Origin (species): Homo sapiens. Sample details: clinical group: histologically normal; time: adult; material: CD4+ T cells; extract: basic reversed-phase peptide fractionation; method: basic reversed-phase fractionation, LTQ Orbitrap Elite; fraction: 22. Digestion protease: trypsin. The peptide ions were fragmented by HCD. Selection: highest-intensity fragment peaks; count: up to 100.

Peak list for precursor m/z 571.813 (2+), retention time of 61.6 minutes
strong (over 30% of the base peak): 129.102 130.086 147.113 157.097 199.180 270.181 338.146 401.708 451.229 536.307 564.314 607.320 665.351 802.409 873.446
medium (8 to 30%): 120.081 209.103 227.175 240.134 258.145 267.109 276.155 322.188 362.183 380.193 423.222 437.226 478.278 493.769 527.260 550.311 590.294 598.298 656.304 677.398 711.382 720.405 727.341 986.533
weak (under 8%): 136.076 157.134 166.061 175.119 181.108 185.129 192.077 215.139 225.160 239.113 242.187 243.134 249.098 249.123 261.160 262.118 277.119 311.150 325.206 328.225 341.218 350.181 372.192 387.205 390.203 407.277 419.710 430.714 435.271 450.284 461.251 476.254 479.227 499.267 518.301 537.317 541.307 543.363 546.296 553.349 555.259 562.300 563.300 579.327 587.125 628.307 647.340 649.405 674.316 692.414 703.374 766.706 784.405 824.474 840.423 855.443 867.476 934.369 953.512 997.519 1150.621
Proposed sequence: (+43.01)-LLAHEIFEK (confidence 0.99)
Modifications: carbamylation on the N-terminus
Molecular formula: C53H83N13O15
Cleavages seen: 8 of 8
Source protein: ATP-dependent RNA helicase SUPV3L1, mitochondrial (SUPV3L1, Q8IYB8)
Protein positions: 235-243
Neutral mass: 1141.611 Da
Ions assigned:
120.081  imm F
129.102  a_1
130.086  y_1-NH3
147.113  y_1
157.097  b_1
157.134  internal LA-CO
181.108  internal AH-CO
185.129  internal LA
209.103  internal AH
215.139  internal EI-CO
239.113  internal HE-CO
242.187  a_2
243.134  internal EI
249.098  internal HE-H2O
249.123  internal FE-CO
258.145  y_2-H2O
261.160  internal IF
267.109  internal HE
270.181  b_2
276.155  y_2
277.119  internal FE
322.188  internal LAH
338.146  internal AHE
341.218  b_3
362.183  internal HEI-H2O
372.192  internal EIF-H2O
380.193  internal HEI
390.203  internal EIF
401.708  y_6 2+
423.222  y_3
437.226  y_7 2+
450.284  a_4
451.229  internal LAHE
478.278  b_4
493.769  y_8 2+
518.301  y_4-H2O
527.260  internal HEIF
536.307  y_4
563.300  precursor-NH3 2+
579.327  a_5
607.320  b_5
647.340  y_5-H2O
665.351  y_5
692.414  a_6
720.405  b_6
784.405  y_6-H2O
802.409  y_6
855.443  y_7-H2O
867.476  b_7
873.446  y_7
986.533  y_8